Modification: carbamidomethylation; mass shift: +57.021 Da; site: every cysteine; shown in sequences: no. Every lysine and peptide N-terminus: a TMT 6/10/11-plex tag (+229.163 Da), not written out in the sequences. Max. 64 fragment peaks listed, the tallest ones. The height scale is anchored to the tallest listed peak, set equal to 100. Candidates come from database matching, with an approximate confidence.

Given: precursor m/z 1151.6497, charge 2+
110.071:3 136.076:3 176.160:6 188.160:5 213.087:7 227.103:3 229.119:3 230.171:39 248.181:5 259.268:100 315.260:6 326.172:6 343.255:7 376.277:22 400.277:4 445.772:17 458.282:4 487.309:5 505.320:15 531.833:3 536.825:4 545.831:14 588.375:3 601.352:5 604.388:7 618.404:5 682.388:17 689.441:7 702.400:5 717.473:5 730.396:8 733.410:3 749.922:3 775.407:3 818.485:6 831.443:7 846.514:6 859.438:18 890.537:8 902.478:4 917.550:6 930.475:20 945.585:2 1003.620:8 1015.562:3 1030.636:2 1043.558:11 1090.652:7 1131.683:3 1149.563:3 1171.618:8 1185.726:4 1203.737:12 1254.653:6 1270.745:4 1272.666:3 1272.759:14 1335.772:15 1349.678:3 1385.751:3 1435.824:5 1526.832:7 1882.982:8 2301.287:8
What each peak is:
- 376.277: y_1 +K
- 505.320: y_2 +E
- 618.404: y_3 +I
- 689.441: y_4 +A
- 818.485: y_5 +E
- 917.550: y_6 +V
- 1030.636: y_7 +I
- 1131.683: y_8 +T
- 343.255: b_1 +L
- 400.277: b_2 +G
- 487.309: b_3 +S
- 601.352: b_4 +N
- 730.396: b_5 +E
- 859.438: b_6 +E
- 930.475: b_7 +A
- 1043.558: b_8 +L
- 1171.618: b_9 +Q
- 1272.666: b_10 +T
- 1385.751: b_11 +I
- 1254.653: b_10-H2O
- 315.260: a_1
- 702.400: a_5
- 831.443: a_6
- 902.478: a_7
- 1015.562: a_8
- 230.171: tag ion
Suggested sequence: LGSNEEALQTIVEAIEK (firm, 99%)
Modifications: only the fixed ones; Chemical formula: C95[13C]8H174N22[15N]2O34; Calculated mass: 2301.2833 Da; Error: +0.7 ppm; Share of listed intensity explained: 40%; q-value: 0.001; Source protein: Enolase (eno, P37869); Organism: Bacillus subtilis; Measured neutral mass: 2301.285 Da; Residues whose order the peaks leave open: none

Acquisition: Sample origin: Bacillus subtilis PY79. Conditions of this sample: strain: PY79; material: mature spores; extract: high pH reversed-phase peptide fraction; fraction: 4. The enzyme used for digestion was trypsin. Recorded on Orbitrap Fusion.